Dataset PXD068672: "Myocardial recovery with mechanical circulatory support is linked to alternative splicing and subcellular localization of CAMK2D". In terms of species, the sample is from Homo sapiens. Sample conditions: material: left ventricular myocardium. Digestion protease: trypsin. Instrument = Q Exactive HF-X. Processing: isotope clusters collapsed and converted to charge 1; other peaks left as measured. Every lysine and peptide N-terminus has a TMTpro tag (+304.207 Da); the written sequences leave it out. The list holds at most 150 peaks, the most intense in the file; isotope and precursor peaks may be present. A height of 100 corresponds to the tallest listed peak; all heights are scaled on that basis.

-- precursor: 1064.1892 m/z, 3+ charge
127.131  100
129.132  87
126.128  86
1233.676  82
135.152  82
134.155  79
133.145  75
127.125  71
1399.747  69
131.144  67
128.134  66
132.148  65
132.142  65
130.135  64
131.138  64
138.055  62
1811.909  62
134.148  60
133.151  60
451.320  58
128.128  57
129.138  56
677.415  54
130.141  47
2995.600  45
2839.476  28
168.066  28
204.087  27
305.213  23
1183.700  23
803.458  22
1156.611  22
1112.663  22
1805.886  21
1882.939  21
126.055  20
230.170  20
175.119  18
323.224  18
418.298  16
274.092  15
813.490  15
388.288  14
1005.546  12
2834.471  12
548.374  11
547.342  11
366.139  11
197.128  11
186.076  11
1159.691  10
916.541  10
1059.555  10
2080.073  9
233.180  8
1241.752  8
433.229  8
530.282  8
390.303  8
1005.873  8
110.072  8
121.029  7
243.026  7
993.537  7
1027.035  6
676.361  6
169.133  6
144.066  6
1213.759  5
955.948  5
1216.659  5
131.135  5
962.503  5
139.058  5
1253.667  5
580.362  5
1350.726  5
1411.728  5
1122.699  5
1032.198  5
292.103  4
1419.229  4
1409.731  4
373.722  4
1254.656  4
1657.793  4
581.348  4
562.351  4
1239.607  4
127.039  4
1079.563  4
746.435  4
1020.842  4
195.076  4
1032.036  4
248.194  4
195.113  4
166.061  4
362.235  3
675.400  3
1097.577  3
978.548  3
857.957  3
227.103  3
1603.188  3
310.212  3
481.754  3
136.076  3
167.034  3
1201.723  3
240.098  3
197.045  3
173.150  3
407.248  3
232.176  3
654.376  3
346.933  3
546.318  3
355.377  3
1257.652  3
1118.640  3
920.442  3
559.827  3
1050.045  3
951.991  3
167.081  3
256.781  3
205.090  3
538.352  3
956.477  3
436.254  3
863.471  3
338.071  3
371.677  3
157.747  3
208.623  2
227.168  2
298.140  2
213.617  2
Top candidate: LEQTSVRDPS(+79.97)PEADAPVLGS(+79.97)PEK
Match probability: 0.99
Formula: C119[13C]14H220N30[15N]4O51P2
Monoisotopic mass: 3189.5493 Da
Precursor mass error: -1.1 ppm
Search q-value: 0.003
Protein: Protein CASC3 (CASC3, O15234)
Protein's organism: Homo sapiens
Measured neutral mass: 3189.546 Da
Stretches of unproven order: T4-S5, V6-R7, P9-S20
Assignments:
m/z 126.128: tag reporter
m/z 127.125: tag reporter
m/z 127.131: tag reporter
m/z 128.128: tag reporter
m/z 128.134: tag reporter
m/z 129.132: tag reporter
m/z 129.138: tag reporter
m/z 130.135: tag reporter
m/z 130.141: tag reporter
m/z 131.135: tag reporter
m/z 131.138: tag reporter
m/z 131.144: tag reporter
m/z 132.142: tag reporter
m/z 132.148: tag reporter
m/z 133.145: tag reporter
m/z 133.151: tag reporter
m/z 134.148: tag reporter
m/z 134.155: tag reporter
m/z 135.152: tag reporter
m/z 169.133: internal PV-CO
m/z 197.128: internal PV
m/z 227.103: internal PE
m/z 298.140: internal PEA
m/z 305.213: whole tag
m/z 310.212: internal PVL
m/z 373.722: y4-H3PO4 2+
m/z 390.303: a1
m/z 418.298: b1
m/z 451.320: y1
m/z 547.342: b2
m/z 559.827: b7 2+
m/z 562.351: y2-H2O
m/z 580.362: y2
m/z 675.400: b3
m/z 677.415: y3
m/z 746.435: y4-H3PO4
m/z 803.458: y5-H3PO4
m/z 863.471: b5
m/z 916.541: y6-H3PO4
m/z 1112.663: y8-H3PO4
m/z 1118.640: b7
m/z 1183.700: y9-H3PO4
m/z 1216.659: b8-NH3
m/z 1233.676: b8
m/z 1399.747: b10-H3PO4
m/z 1811.909: b14-H3PO4
m/z 1882.939: b15-H3PO4